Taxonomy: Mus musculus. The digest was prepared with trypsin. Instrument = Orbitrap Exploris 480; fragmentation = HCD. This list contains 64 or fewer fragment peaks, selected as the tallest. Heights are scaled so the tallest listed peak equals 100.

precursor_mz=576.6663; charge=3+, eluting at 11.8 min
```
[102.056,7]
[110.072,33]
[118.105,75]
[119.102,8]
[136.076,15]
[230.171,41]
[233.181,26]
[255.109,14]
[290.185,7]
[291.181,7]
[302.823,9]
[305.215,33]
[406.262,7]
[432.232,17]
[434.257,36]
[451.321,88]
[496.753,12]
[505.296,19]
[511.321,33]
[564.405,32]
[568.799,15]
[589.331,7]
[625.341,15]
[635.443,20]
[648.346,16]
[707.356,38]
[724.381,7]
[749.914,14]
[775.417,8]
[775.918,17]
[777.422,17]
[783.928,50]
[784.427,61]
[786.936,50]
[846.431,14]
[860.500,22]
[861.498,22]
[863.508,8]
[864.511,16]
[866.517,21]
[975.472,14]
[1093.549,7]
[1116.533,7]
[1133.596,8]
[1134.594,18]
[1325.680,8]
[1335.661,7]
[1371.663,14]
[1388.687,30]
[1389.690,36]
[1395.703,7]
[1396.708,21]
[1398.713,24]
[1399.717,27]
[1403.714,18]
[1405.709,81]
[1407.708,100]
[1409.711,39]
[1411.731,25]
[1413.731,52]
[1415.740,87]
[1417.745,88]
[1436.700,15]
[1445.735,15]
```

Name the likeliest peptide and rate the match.
[+304.2071]-EASDRETAIK[+304.2071]
Reliability: 99%
Other contenders: none in contention

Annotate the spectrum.
immonium E (102.06), whole tag (305.22), a1 (406.26), b5++ (432.23), b1 (434.26), y1 (451.32), b6++ (496.75), b2 (505.30), y6++ (511.32), y2 (564.41), y3 (635.44), b4 (707.36), b5-NH3 (846.43), b6-NH3 (975.47), b7 (1093.55)

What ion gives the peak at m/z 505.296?
The m/z 505.296 peak is b2, meaning the first 2 residues (EA), charge 1+.